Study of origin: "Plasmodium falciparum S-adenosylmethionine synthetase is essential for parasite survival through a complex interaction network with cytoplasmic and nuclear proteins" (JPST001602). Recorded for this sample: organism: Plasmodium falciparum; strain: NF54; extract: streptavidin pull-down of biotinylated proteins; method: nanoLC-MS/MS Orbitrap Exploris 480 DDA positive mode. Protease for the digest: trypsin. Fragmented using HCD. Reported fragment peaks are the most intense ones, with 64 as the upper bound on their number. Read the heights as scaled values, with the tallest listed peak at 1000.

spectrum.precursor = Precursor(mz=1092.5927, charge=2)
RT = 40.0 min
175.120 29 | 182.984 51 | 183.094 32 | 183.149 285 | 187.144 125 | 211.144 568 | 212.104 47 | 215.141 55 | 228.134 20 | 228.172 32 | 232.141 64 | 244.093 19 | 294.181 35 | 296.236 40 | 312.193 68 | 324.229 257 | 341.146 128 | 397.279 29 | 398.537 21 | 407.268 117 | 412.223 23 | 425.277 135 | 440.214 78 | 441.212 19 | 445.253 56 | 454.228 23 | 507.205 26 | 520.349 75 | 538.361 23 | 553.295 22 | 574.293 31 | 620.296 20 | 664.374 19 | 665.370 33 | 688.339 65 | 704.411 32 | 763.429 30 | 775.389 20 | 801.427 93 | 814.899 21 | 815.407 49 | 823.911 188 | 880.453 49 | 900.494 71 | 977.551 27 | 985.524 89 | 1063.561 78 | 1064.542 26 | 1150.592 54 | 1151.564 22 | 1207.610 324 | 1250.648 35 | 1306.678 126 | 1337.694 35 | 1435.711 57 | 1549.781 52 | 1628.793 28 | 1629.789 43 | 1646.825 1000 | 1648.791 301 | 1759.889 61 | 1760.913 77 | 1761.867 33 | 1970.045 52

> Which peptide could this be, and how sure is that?
TIPLLPNEVGSYVLNENVGR
ID confidence: very strong, 99%
Other contenders: none close

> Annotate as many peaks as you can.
{"y1": 175.120, "IP-CO internal": 183.149, "a2": 187.144, "IP internal": 211.144, "PN internal": 212.104, "b2": 215.141, "LN internal": 228.134, "y2": 232.141, "NE internal": 244.093, "b3-H2O": 294.181, "b3": 312.193, "IPL internal": 324.229, "PNE internal": 341.146, "b4-H2O": 407.268, "b4": 425.277, "PNEV internal": 440.214, "y4": 445.253, "LPNE internal": 454.228, "b5-H2O": 520.349, "b5": 538.361, "y5": 574.293, "y6": 688.339, "y14(2+)": 775.389, "y7": 801.427, "y15-H2O(2+)": 814.899, "y15-NH3(2+)": 815.407, "y15(2+)": 823.911, "y16(2+)": 880.453, "y8": 900.494, "y18(2+)": 985.524, "y9": 1063.561, "y10": 1150.592, "y11": 1207.610, "y12": 1306.678, "y13": 1435.711, "y14": 1549.781, "y15-H2O": 1628.793, "y15-NH3": 1629.789, "y15": 1646.825, "y16": 1759.889, "y18": 1970.045}

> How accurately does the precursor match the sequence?
Using the theoretical m/z of 1092.5866, one obtains an error of +5.6 ppm.